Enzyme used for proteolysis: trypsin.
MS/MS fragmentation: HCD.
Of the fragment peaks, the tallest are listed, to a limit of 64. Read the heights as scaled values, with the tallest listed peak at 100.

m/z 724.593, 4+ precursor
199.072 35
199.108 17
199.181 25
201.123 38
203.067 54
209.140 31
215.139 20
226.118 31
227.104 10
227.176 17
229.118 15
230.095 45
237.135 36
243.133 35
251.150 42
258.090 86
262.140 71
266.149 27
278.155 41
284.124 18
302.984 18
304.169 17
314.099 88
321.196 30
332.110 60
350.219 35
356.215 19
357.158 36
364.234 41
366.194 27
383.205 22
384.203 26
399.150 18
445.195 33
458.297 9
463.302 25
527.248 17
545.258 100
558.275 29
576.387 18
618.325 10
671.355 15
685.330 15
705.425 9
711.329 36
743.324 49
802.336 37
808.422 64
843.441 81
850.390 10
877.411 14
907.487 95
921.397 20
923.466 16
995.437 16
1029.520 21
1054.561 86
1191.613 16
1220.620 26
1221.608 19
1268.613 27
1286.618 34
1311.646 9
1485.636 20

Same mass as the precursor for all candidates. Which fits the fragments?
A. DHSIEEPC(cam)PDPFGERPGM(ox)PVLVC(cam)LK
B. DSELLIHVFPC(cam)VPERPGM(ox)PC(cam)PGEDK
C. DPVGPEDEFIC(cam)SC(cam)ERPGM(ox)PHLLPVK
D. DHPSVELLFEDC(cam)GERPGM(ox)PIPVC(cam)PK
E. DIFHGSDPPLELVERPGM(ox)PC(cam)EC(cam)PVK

The peptide is DSELLIHVFPC(cam)VPERPGM(ox)PC(cam)PGEDK (B). Series b and y, matched ions: 0 for A, 15 for B, 0 for C, 0 for D and 2 for E.

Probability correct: 99%
Matched peaks:
ion	m/z
y_5	545.258
b_8	907.487
b_3-H2O	314.099
b_9	1054.561
int PC(cam)	258.090
y_2	262.140
b_7	808.422
b_3	332.110
b_2	203.067
y_13++	743.324
int PC(cam)-CO	230.095
int IH	251.150
int LIH	364.234
y_7	802.336
int HV	237.135
y_13-CH4SO++	711.329
int PC(cam)V	357.158
int EL	243.133
int IHV	350.219
b_4	445.195
int HV-CO	209.140
b_5	558.275
int HVF	384.203
int LIHV	463.302
int LL-CO	199.181
int PER	383.205
int EL-CO	215.139
y_13	1485.636
y_16++	921.397
int PGED	399.150
int PGE	284.124
int LL	227.176
y_5-H2O	527.248
int PE-CO	199.108
b_6	671.355
int PE	227.104
b_11	1311.646